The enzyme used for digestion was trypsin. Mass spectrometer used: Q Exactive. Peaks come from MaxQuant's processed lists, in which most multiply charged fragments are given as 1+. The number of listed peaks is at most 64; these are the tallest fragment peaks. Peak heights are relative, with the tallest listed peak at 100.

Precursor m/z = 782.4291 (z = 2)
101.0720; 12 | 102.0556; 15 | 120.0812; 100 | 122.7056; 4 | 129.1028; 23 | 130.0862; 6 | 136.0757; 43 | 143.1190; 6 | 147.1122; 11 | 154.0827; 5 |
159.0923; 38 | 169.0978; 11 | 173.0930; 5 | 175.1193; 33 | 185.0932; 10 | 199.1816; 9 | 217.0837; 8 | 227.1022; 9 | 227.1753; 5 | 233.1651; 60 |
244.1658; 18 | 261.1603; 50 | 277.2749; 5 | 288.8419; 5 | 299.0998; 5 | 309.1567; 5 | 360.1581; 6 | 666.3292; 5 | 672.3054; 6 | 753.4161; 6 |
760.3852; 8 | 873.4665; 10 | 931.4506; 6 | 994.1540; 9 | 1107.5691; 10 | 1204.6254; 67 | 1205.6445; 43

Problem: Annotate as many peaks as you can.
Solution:
- y1, 175.1193
- y5, 760.3852
- y6, 873.4665
- y8, 1107.5691
- y9, 1204.6254
- b2, 261.1603
- a2, 233.1651
- PS internal, 185.0932
- immonium F, 120.0812
- immonium W, 159.0923

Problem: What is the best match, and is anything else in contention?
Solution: IFVPSFLWNWVR [99%]

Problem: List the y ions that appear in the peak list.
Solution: y1, y5, y6, y8 and y9.

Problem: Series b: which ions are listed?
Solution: b2.

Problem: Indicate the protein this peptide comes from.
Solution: Chaperone protein DNAJ, putative (Tb07.8P12.820, Q57U00), residues 121 to 132.